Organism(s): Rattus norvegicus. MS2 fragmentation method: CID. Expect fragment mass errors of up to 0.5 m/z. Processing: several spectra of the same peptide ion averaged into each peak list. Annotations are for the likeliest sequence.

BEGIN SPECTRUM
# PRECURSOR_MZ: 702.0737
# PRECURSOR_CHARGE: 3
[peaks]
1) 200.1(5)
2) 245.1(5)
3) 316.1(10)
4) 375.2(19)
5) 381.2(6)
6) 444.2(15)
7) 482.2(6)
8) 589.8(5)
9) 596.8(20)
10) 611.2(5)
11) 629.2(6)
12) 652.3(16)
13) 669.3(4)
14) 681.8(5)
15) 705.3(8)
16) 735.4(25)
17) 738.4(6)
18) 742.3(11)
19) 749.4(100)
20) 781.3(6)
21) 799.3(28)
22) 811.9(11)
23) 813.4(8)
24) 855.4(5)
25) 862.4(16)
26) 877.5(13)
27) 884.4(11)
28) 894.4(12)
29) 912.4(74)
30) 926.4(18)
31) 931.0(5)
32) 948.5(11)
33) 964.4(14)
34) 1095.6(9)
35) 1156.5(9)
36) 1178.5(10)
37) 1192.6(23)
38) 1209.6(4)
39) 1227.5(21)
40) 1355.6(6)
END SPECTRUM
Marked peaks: 652.3 y6, 749.4 y7, 375.2 y7++, 877.5 y8, 948.5 y9, 1095.6 y10, 1192.6 y11, 596.8 y11++, 681.8 y13++, 738.4 y14++, 811.9 y15++, 862.4 y16++, 931.0 y17++, 381.2 b4, 482.2 b5, 629.2 b6, 742.3 b7, 799.3 b8, 912.4 b9, 1156.5 b11, 1227.5 b12, 1355.6 b13, 611.2 b6-H2O, 781.3 b8-H2O, 894.4 b9-H2O, 1209.6 b12-H2O, 669.3 b13-H2O++, 884.4 a9
Best match: SGVHTFLGIPFAKPPIGPLR [0.99]
Mods: none
Intensity explained: 78%
Cleavages seen: 12 of 19
Protein: Pyrethroid hydrolase Ces2e (Ces2e, G3V7J5)
Species: Rattus norvegicus